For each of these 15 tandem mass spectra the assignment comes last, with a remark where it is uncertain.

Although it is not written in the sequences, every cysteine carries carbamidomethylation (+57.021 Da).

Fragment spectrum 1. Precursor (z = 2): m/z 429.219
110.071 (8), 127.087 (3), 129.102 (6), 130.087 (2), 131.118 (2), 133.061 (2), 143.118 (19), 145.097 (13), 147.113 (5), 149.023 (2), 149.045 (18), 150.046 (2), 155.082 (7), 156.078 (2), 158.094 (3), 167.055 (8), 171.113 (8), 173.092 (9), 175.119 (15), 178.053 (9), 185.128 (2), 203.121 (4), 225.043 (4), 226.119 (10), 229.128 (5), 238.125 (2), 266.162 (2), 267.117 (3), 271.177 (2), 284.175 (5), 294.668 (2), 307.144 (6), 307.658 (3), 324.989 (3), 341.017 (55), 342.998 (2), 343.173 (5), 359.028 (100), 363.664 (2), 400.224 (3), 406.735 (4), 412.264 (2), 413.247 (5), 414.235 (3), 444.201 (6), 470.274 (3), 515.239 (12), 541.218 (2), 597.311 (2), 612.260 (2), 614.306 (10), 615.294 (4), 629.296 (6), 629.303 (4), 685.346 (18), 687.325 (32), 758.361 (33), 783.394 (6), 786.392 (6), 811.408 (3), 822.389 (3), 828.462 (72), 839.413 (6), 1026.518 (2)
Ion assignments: 147.113 (y1 +K); 307.144 (y2 +C); 444.201 (y3 +H); 515.239 (y4 +A); 614.306 (y5 +V); 307.658 (y5(2+)); 685.346 (y6 +A); 343.173 (y6(2+)); 786.392 (y7 +T); 173.092 (b2 +AT); 414.235 (b5 +AVA); 129.102 (y1-H2O); 130.087 (y1-NH3); 155.082 (b2-H2O); 226.119 (b3-H2O); 145.097 (a2); 110.071 (Imm-H)
Peptide call: ATAVAHCK - 99%

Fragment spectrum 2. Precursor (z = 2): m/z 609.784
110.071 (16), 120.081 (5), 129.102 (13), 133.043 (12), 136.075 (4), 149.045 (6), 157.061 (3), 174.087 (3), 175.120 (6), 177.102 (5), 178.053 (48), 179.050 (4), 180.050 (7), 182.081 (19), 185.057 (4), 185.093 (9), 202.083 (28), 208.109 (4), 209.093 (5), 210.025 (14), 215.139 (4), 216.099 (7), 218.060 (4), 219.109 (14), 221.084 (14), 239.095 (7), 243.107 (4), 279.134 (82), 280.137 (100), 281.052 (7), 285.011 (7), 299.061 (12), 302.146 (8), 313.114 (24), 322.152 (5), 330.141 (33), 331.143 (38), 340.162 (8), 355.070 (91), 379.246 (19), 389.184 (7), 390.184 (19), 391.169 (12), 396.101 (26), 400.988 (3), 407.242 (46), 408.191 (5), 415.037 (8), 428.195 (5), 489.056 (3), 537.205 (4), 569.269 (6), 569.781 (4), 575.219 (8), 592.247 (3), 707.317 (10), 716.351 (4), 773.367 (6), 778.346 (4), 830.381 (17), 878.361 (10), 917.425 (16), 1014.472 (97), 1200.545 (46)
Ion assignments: 175.120 (y1 +R); 716.351 (y8); 773.367 (y9 +G); 830.381 (y10 +G); 917.425 (y11 +S); 1014.472 (y12 +P); 302.146 (b3 +GFP); 389.184 (b4 +S); 428.195 (b5-H2O); 177.102 (a2); 120.081 (Imm-F)
Peptide call: GFPSGGGGGGGQQR - 85%; else other - 15%

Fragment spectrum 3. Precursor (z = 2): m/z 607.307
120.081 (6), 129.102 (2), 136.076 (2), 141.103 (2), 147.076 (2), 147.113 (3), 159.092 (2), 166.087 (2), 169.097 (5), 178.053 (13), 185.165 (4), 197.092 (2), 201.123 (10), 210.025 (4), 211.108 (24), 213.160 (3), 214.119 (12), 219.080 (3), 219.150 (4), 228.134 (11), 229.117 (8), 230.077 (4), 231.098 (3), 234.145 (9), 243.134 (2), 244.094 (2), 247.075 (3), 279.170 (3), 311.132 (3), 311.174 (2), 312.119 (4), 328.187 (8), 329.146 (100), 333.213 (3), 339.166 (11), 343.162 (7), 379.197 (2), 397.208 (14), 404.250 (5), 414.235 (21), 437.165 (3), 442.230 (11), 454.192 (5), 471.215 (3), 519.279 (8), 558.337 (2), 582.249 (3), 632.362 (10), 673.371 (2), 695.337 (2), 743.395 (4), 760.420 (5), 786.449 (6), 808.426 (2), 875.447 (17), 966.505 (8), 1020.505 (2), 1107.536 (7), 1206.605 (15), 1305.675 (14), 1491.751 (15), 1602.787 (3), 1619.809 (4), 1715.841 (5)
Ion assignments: 147.113 (y1 +K); 234.145 (y2 +S); 333.213 (y3 +V); 404.250 (y4 +A); 519.279 (y5 +D); 632.362 (y6 +L); 760.420 (y7 +Q); 875.447 (y8 +D); 228.134 (b2 +LN); 339.166 (b3 +Q(-17.03)); 454.192 (b4 +D); 582.249 (b5 +Q); 695.337 (b6 +L); 129.102 (y1-H2O); 743.395 (y7-NH3); 211.108 (b2-NH3); 437.165 (b4-NH3); 311.174 (a3)
Peptide call: LNQ(-17.03)DQLDAVSK - 45%; else LN(-17.03)QDQLDAVSK - 30%; else other - 25%
The fragments leave the site open.

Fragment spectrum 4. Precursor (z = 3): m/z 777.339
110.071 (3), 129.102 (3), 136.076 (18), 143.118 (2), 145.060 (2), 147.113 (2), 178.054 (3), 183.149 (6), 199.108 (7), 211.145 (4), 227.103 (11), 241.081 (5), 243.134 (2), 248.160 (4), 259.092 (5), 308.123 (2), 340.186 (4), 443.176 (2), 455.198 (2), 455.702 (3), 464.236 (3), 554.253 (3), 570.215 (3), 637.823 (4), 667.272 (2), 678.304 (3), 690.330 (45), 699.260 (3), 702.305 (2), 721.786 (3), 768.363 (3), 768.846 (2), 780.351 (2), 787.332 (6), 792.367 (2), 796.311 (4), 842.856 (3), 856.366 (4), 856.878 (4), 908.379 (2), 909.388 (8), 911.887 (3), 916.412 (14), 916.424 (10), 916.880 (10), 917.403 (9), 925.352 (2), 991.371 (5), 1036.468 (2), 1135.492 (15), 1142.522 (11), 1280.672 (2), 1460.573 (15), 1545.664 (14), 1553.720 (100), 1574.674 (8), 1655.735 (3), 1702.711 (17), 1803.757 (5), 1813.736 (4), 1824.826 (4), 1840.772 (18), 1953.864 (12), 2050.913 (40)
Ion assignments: none
Peptide call: unidentified

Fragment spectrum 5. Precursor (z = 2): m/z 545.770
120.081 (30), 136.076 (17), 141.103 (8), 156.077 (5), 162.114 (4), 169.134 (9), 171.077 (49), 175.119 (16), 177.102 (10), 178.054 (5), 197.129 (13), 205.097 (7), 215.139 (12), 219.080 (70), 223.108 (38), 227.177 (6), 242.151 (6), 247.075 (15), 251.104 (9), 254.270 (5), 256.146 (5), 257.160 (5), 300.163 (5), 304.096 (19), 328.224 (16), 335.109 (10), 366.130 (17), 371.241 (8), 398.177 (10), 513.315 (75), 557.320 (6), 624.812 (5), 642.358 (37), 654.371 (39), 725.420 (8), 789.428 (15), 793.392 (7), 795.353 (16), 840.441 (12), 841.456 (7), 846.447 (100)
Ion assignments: 175.119 (y1 +R); 371.241 (y3 +PV); 557.320 (y4 +W); 654.371 (y5 +P); 725.420 (y6 +A); 840.441 (y7 +D); 251.104 (b2 +SY); 366.130 (b3 +D); 257.160 (y2-NH3); 223.108 (a2); 136.076 (Imm-Y)
Peptide call: SYDAPWPVR - 99%

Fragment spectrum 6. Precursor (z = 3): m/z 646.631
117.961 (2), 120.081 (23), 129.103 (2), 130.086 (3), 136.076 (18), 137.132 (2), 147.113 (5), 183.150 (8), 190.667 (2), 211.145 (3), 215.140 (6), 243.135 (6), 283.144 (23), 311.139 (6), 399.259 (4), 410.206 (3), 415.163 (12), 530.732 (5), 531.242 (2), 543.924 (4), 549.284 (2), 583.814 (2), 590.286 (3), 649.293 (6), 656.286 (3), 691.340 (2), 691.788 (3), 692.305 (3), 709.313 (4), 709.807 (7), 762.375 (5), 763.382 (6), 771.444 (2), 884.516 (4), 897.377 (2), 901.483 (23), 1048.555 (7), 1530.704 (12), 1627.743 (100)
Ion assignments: 147.113 (y1 +K); 897.377 (y8); 530.732 (y9(2+) +Y); 709.313 (y12(2+) +EID); 1530.704 (y13 +L); 1627.743 (y14 +P); 311.139 (b2 +FY); 129.103 (y1-H2O); 130.086 (y1-NH3); 283.144 (a2); 183.150 (int(PL-CO)); 211.145 (int(PL)); 215.140 (int(LE-CO)); 243.135 (int(LE)); 120.081 (Imm-F); 136.076 (Imm-Y)
Peptide call: FYPLEIDYGQDEEAVK plus a sodium ion in place of a proton (+21.982 Da), site not determined - 40%; else other - 60%

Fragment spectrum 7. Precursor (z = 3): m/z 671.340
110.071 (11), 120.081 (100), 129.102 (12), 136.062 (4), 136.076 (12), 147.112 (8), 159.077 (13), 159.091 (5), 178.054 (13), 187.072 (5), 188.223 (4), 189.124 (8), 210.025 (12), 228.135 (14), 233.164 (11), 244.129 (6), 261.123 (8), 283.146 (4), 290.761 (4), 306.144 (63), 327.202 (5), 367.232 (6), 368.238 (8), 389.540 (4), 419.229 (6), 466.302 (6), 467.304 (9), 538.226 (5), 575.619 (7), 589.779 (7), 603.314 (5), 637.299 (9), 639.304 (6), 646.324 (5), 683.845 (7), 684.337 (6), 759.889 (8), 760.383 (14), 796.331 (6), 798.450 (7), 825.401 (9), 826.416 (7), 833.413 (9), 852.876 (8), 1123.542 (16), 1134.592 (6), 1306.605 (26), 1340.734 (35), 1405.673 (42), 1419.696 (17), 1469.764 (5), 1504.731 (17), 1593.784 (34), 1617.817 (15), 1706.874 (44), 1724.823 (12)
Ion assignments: 189.124 (y2 +VA); 825.401 (y8); 1123.542 (y11 +PSN); 1593.784 (y15); 1706.874 (y16 +I); 159.077 (b2 +TG); 306.144 (b3 +F); 419.229 (b4 +I); 1724.823 (b16); 228.135 (int(IN)); 244.129 (int(DK)); 538.226 (int(PSSHE)); 637.299 (int(PSSHEV)); 110.071 (Imm-H); 120.081 (Imm-F)
Peptide call: TGFINLDKPSNPSSHEVVA - 85%; else other - 15%

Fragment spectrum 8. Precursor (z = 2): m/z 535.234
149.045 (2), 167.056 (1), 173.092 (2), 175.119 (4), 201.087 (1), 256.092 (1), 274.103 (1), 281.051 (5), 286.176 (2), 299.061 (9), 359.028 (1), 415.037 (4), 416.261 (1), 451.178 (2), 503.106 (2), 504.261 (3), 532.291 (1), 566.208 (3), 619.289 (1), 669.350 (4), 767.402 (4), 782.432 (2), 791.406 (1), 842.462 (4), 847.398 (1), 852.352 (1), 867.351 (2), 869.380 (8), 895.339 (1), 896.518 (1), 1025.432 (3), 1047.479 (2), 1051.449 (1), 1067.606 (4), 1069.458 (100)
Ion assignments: 175.119 (y1 +R); 504.261 (y4 +TPM); 619.289 (y5 +D); 847.398 (y7 +LD); 451.178 (b4); 566.208 (b5 +D); 895.339 (b8 +TPM); 867.351 (a8); 1069.458 (parent)
Peptide call: AELDDTPMR and a sodium ion in place of a proton (+21.982 Da), position not fixed by the fragments - 40%; else other - 60%

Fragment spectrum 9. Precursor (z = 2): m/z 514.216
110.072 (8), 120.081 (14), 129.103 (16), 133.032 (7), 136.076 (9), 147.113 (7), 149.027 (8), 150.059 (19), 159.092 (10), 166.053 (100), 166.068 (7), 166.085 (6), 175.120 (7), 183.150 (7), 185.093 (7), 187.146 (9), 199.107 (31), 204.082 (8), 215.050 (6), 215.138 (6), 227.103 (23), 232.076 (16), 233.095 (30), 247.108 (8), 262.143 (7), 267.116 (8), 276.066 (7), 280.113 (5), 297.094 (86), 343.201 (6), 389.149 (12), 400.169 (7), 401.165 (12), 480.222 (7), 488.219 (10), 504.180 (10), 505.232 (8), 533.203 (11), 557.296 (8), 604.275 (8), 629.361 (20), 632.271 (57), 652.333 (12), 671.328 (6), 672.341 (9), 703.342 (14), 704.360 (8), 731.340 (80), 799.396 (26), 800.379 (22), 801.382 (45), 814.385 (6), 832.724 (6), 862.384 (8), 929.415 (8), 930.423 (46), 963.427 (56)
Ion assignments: 166.053 (y1 +M(+15.99)); 297.094 (y2 +M); 533.203 (b4); 632.271 (b5 +V); 731.340 (b6 +V); 862.384 (b7 +M); 233.095 (y2-CH4SO); 227.103 (b2-NH3); 604.275 (a5); 703.342 (a6); 389.149 (int(CEV)); 488.219 (int(CEVV)); 504.180 (int(DCEV))
Peptide call: KDCEVVMM(+15.99) - 95%

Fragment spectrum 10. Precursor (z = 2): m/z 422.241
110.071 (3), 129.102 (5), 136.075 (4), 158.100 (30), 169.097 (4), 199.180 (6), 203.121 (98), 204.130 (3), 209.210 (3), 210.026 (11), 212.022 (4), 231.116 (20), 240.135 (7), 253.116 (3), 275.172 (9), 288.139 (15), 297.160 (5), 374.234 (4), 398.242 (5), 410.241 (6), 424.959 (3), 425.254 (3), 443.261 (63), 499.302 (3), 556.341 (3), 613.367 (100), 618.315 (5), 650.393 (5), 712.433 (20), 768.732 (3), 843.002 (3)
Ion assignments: 204.130 (y2 +GK); 275.172 (y3 +A); 443.261 (y5 +PA); 556.341 (y6 +L); 613.367 (y7 +G); 712.433 (y8 +V); 231.116 (b2 +MV); 288.139 (b3 +G); 129.102 (y1-H2O); 203.121 (a2); 169.097 (int(PA)); 240.135 (int(PAA))
Peptide call: MVGLPAAGK - 99%

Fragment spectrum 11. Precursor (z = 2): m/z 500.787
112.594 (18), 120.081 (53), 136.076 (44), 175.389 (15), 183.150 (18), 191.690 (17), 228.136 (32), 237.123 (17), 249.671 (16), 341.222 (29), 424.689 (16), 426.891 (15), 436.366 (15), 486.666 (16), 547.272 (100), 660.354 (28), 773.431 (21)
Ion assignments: 547.272 (y5); 660.354 (y6 +L); 773.431 (y7 +L); 228.136 (b3 +GGL); 341.222 (b4 +L)
Peptide call: GGLLLPSDTK - 80%; else other - 20%

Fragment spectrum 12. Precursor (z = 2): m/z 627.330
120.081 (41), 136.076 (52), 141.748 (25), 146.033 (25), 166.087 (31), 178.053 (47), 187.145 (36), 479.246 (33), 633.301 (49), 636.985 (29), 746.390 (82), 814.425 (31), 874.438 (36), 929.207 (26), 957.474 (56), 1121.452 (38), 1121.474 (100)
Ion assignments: 166.087 (y1 +F); 633.301 (b5); 746.390 (b6 +L); 874.438 (b7 +Q); 957.474 (b8-H2O); 479.246 (b8-H2O(2+)); 120.081 (Imm-F)
Peptide call: RFEEALQTIF - 90%

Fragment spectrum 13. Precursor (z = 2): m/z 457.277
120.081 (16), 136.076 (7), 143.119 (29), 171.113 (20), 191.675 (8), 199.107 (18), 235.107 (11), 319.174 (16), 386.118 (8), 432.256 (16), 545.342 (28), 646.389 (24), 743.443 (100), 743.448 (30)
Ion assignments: 319.174 (y3 +SGR); 432.256 (y4 +L); 545.342 (y5 +I); 646.389 (y6 +T); 743.443 (y7 +P); 171.113 (b2 +GI); 143.119 (a2); 199.107 (int(PT))
Peptide call: GIPTILSGR - 99%

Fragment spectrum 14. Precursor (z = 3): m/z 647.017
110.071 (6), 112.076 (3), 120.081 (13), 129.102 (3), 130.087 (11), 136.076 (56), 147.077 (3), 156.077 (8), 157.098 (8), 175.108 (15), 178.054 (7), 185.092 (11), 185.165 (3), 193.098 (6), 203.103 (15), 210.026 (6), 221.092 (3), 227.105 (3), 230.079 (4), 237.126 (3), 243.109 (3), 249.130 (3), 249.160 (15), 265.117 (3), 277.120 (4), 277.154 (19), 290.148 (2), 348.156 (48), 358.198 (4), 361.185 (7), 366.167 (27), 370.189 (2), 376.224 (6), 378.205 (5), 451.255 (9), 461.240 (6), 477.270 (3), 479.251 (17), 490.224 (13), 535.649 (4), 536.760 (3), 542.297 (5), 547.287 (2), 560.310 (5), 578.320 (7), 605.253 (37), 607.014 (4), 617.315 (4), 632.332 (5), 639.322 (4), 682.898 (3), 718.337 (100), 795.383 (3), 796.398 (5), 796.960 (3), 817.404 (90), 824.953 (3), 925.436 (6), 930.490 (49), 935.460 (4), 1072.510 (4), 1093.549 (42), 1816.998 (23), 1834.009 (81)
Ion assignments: 290.148 (y2 +DR); 361.185 (y3 +A); 490.224 (y4 +E); 605.253 (y5 +D); 718.337 (y6 +L); 817.404 (y7 +V); 930.490 (y8 +L); 1093.549 (y9 +Y); 547.287 (y9(2+)); 560.310 (b9(2+)); 639.322 (y11-H2O(2+)); 1816.998 (y15-H2O); 175.108 (int(TT-CO)); 185.092 (int(TT-H2O)); 203.103 (int(TT)); 249.160 (int(YL-CO)); 265.117 (int(TY)); 277.154 (int(YL)); 348.156 (int(TTY-H2O)); 366.167 (int(TTY)); 376.224 (int(YLV)); 378.205 (int(TYL)); 477.270 (int(TYLV)); 479.251 (int(TTYL)); 136.076 (Imm-Y)
Peptide call: TNLRRTTYLVLDEADR via the M+3 peak - 99%

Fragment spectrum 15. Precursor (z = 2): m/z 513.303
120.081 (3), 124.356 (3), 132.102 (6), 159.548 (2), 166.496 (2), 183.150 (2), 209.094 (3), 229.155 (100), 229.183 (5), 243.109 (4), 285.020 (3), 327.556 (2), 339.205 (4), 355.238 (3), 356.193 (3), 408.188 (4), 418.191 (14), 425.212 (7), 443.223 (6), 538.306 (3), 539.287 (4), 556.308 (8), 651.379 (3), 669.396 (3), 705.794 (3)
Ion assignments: 229.155 (y2 +LP); 443.223 (b5); 556.308 (b6 +I); 669.396 (b7 +I); 339.205 (y3-H2O); 425.212 (b5-H2O); 538.306 (b6-H2O); 539.287 (b6-NH3); 651.379 (b7-H2O)
Peptide call: VNGTAIIQLP - 85%; else other - 15%

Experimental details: The origin of the sample is Homo sapiens. The study asks how the ubiquitin ligase adaptor SPOP modifies ZMYND8 in clear cell renal cell carcinoma and drives mTOR inhibitor resistance. For this dataset, tagged ZMYND8 was co-expressed with ubiquitin and SPOP in 293T cells and immunopurified (anti-HA or anti-Flag) to map ubiquitination sites. Proteins were digested with trypsin. Which instrument? LTQ Orbitrap Elite. Where isotope peaks gave a fragment's charge, it was converted to its singly charged m/z.